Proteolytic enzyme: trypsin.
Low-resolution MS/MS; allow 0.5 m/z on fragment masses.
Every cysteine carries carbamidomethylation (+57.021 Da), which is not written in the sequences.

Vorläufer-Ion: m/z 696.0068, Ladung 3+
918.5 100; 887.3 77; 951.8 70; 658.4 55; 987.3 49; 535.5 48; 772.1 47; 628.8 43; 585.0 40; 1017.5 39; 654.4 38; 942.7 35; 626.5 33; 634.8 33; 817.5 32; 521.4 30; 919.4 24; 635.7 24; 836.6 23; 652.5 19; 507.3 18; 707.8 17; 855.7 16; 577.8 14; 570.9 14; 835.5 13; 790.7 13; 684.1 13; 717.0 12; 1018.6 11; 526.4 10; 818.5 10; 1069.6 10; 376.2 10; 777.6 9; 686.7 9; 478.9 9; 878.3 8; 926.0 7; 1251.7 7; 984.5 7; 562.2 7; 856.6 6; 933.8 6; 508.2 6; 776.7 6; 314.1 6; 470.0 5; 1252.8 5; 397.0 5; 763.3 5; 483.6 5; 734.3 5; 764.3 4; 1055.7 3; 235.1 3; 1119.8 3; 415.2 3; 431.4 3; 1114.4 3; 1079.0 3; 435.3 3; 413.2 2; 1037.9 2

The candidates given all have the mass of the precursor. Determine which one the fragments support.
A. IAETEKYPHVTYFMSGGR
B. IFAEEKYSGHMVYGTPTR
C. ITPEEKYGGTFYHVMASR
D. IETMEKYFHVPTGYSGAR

Chosen: A (IAETEKYPHVTYFMSGGR). Count of matched b and y ions: 25 for A, 3 for B, 4 for C and 2 for D.

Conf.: 99%
Peak annotations: 376.2 [y4] | 415.2 [b4] | 507.3 [y5] | 508.2 [y5 13C] | 526.4 [b5-H2O or b9-H2O^2] | 535.5 [b9^2] | 577.8 [y10^2] | 585.0 [b10^2] | 626.5 [y11^2] | 634.8 [y16^3] | 654.4 [y6] | 658.4 [y17^3] | 707.8 [y12^2 or b12-H2O^2] | 717.0 [b12^2] | 772.1 [y13^2] | 790.7 [b13^2] | 817.5 [y7] | 835.5 [b7] | 836.6 [y14^2] | 887.3 [y15^2] | 918.5 [y8] | 919.4 [y8 13C] | 951.8 [y16^2] | 987.3 [y17^2] | 1017.5 [y9] | 1018.6 [y9 13C] | 1069.6 [b9]